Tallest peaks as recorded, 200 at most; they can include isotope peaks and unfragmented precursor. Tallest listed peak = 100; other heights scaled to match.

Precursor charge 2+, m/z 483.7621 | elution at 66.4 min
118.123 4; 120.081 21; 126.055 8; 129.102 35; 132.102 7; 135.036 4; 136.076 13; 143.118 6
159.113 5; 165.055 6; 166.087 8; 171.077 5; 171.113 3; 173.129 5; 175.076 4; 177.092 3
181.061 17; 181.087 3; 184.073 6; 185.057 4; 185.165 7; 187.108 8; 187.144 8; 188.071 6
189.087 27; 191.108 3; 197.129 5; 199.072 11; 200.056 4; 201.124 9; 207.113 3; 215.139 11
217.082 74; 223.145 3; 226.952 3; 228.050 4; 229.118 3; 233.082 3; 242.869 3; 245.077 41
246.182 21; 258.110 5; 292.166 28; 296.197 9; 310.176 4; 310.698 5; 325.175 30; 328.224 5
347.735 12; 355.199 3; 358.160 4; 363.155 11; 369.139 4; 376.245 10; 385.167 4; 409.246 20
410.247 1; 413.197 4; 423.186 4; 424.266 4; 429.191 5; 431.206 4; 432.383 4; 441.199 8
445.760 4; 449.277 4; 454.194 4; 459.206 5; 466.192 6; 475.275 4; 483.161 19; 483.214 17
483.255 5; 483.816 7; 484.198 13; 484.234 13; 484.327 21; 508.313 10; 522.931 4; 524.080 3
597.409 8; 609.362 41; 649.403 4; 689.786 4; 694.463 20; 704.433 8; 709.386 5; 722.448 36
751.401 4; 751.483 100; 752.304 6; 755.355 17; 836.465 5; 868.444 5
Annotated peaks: 246.182 (y2); 409.246 (y3); 508.313 (y4); 609.362 (y5); 722.448 (y6); 245.077 (b2); 358.160 (b3); 459.206 (b4); 704.433 (y6-H2O); 441.199 (b4-H2O); 217.082 (a2); 136.076 (imm. Y); 410.247 (y3 13C)
Call: DELTVYKV (high)
Modified residues: none
Elemental formula: C44H71N9O15
Monoisotopic mass: 965.5070 Da
Mass error: +2.8 ppm
Matched intensity: 28%
Bond coverage: 5 of 7
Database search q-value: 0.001
Taxon: Homo sapiens
Order not shown by the fragments: D1-E2, K7-V8
Probable second peptide in the scan: SEGPLRPVL/2 at m/z 484.28, with 132.102 (y1); 328.224 (y3); 484.327 (y4); 597.409 (y5); 694.463 (y6); 751.483 (y7); 836.465 (b8)

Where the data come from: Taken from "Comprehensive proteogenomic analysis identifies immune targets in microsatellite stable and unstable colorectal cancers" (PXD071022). The sample was prepared from Homo sapiens. Sample details: material: primary tumor tissue (large intestine); clinical group: colorectal adenocarcinoma; extract: HLA class I peptides (W6/32 immunoprecipitation). Was there a digestion step? No, the peptides were measured without protease treatment. Spectra from Orbitrap Ascend.